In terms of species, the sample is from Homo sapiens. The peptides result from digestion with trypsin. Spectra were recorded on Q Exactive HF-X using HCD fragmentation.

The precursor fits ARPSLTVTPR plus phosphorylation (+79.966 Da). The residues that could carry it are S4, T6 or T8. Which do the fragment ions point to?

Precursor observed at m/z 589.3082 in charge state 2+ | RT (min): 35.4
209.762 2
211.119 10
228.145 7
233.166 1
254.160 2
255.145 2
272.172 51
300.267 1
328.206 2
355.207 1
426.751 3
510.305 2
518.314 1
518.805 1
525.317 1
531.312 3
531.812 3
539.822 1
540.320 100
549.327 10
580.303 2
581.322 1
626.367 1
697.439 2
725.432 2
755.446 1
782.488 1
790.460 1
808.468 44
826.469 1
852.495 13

The modification is on T8: ARPSLTVT[Phospho]PR. T8, not T6, is consistent with b6 at 626.367 and b7 at 725.432. When tested against b5 at 525.317, b6 at 626.367 and b7 at 725.432, the placement at T8 holds and the placement at S4 does not.

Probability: 99%
Peak annotations: 211.119 -> b2-NH3, 228.145 -> b2, 254.160 -> b5-H2O++, 255.145 -> y2-NH3, 272.172 -> y2, 355.207 -> y3-H3PO4, 426.751 -> y8-H3PO4++, 525.317 -> b5, 540.320 -> parent-H3PO4++, 580.303 -> parent-H2O++, 626.367 -> b6, 697.439 -> a7, 725.432 -> b7, 755.446 -> y7-H3PO4, 808.468 -> b8-H3PO4, 852.495 -> y8-H3PO4